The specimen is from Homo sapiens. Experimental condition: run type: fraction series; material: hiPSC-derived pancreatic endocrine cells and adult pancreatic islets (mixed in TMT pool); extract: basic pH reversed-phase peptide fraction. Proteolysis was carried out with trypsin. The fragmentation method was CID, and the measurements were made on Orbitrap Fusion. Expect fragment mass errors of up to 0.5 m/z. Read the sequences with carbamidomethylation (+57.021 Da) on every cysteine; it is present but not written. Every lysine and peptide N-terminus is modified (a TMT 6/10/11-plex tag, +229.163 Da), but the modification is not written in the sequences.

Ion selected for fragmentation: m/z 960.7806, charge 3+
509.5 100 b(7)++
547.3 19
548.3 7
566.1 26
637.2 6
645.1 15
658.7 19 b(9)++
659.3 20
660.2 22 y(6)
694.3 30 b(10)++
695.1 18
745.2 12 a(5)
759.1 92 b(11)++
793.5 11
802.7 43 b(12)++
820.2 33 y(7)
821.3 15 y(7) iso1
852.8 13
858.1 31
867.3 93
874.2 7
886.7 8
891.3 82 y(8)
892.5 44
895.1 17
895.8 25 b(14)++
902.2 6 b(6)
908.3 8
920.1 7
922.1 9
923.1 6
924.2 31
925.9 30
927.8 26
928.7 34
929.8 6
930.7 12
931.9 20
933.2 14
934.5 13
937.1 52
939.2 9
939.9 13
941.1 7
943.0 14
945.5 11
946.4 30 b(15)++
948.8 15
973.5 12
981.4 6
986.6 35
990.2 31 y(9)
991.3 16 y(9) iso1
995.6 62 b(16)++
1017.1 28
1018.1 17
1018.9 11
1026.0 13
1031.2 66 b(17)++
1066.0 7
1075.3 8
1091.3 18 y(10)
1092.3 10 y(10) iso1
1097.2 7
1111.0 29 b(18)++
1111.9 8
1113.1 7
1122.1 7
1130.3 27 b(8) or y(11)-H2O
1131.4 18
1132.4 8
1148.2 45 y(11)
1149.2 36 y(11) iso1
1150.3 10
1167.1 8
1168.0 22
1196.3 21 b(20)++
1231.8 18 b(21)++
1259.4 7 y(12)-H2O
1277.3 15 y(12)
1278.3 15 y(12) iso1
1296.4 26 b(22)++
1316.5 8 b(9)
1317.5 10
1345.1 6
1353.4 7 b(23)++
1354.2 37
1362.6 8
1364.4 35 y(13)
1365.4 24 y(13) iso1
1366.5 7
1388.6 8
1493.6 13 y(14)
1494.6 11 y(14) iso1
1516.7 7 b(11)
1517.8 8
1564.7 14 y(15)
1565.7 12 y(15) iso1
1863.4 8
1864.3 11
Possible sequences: {"RGSENEDLWAESEGTVACLGAEDR": "99%"}
Chemical formula: C115[13C]4H187N34[15N]O46S; Calculated monoisotopic mass: 2879.3195 Da; Mass error: +0.2 ppm; Protein: Peroxisomal membrane protein PEX13 (PEX13, Q92968); Protein positions: 203-226; Residues the ladder does not order: R1-E6, L8-W9, L19-G20